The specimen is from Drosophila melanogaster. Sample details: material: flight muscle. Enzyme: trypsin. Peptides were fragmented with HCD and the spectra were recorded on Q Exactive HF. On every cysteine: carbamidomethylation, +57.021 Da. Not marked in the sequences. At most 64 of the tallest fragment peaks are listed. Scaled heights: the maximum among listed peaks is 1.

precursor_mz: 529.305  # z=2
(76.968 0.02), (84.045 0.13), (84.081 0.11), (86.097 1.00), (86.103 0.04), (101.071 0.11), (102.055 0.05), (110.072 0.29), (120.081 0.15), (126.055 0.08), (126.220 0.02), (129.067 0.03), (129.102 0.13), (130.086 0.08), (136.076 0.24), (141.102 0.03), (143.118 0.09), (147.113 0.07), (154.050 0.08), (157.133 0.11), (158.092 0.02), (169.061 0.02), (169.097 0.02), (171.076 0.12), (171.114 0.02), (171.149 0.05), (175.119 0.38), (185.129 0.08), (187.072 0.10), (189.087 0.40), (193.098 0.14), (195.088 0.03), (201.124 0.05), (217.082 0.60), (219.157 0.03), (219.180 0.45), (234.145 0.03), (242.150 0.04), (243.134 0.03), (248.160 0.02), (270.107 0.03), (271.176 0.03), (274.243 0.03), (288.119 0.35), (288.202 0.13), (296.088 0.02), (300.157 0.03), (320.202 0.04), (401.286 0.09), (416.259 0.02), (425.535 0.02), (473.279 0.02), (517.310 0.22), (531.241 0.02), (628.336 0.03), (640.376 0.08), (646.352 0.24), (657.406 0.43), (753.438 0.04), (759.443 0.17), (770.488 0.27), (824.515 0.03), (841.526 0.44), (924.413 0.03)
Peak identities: 84.045 -> imm(E-H2O); 86.097 -> imm(L/I); 101.071 -> imm(Q); 102.055 -> imm(E); 157.133 -> int AL-CO; 158.092 -> y1-NH3; 175.119 -> y1; 185.129 -> int AL; 189.087 -> a2; 217.082 -> b2; 242.150 -> int LQ; 270.107 -> b3-H2O; 271.176 -> y2-NH3; 288.119 -> b3; 288.202 -> y2; 401.286 -> y3; 640.376 -> y5-NH3; 657.406 -> y5; 770.488 -> y6; 841.526 -> y7
Putative peptide: SEALQQILR (prob. 99%)
PTMs: none; Theoretical neutral mass: 1056.5928 Da; Cleavages seen: 6 of 8; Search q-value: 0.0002; Measured neutral mass: 1056.595 Da; Order not fixed by the main ion series: S1-E2